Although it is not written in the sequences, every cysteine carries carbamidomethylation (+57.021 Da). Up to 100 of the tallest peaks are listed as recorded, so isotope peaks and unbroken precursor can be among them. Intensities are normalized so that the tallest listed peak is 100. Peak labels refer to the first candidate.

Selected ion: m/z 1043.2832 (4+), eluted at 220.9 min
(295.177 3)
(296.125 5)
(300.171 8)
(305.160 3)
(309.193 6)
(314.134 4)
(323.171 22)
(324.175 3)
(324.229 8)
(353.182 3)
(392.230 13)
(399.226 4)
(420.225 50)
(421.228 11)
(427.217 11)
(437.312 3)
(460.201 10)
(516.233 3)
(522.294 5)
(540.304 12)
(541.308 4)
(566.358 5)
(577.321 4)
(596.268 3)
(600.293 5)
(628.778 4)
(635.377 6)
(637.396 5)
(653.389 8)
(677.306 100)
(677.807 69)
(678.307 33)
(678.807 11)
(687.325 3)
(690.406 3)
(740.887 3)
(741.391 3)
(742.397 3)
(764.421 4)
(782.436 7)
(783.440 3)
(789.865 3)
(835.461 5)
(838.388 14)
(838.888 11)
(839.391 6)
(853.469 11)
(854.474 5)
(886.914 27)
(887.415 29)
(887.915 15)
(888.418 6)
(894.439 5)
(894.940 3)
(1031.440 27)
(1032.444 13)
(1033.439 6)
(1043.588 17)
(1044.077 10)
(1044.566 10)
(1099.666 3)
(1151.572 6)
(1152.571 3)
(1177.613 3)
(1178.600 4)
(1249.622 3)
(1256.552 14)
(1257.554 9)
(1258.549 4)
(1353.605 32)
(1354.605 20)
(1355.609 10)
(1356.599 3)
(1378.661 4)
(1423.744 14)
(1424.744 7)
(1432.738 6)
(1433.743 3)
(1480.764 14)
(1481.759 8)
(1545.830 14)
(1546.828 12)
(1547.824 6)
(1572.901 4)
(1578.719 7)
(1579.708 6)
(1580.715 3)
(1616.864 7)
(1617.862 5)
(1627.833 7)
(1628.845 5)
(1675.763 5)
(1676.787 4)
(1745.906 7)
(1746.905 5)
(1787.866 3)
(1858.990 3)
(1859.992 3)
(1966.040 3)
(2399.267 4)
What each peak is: 600.293 y5, 687.325 y6, 1031.440 y9, 1256.552 y11, 628.778 y11++, 1353.605 y12, 677.306 y12++, 1578.719 y14, 789.865 y14++, 1675.763 y15, 838.388 y15++, 886.914 y16++, 314.134 b3, 427.217 b4, 540.304 b5, 653.389 b6, 782.436 b7, 853.469 b8, 296.125 b3-H2O, 522.294 b5-H2O, 635.377 b6-H2O, 764.421 b7-H2O, 835.461 b8-H2O, 399.226 a4, 323.171 internal-PPQ, 324.229 internal-PIL, 420.225 internal-PPPQ, 437.312 internal-PILL, 566.358 internal-PILLE, 637.396 internal-PILLEA, 324.175 internal-PPQ isotope, 421.228 internal-PPPQ isotope, 541.308 b5 isotope, 677.807 y12++ isotope, 678.307 y12++ 2nd isotope, 678.807 y12++ 3rd isotope, 783.440 b7 isotope, 838.888 y15++ isotope, 839.391 y15++ 2nd isotope, 854.474 b8 isotope, 887.415 y16++ isotope, 887.915 y16++ 2nd isotope, 888.418 y16++ 3rd isotope, 1032.444 y9 isotope, 1033.439 y9 2nd isotope, 1257.554 y11 isotope, 1258.549 y11 2nd isotope, 1354.605 y12 isotope, 1355.609 y12 2nd isotope
Likeliest peptide: DTPILLEAPTGLAEGSSLHTPLALPPPQPPQPSCSPCAPR
ID confidence: highly likely
Runners-up: none close
Mods: only the fixed ones
Chemical formula: C183H293N49O58S2
Intensity explained: 70%
From protein: Sp110 nuclear body protein (SP110, Q9HB58)
Location: 116-155
Observed mass: 4169.104 Da
Stretches of unproven order: D1-P3, P9-L24, P27-Q28, P30-Q31, P32-C34, P36-R40

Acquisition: Source organism: Homo sapiens. The sample: material: cell line; strain: OVCAR5. The peptides come from proteins digested with trypsin. Precursor fragmentation: HCD.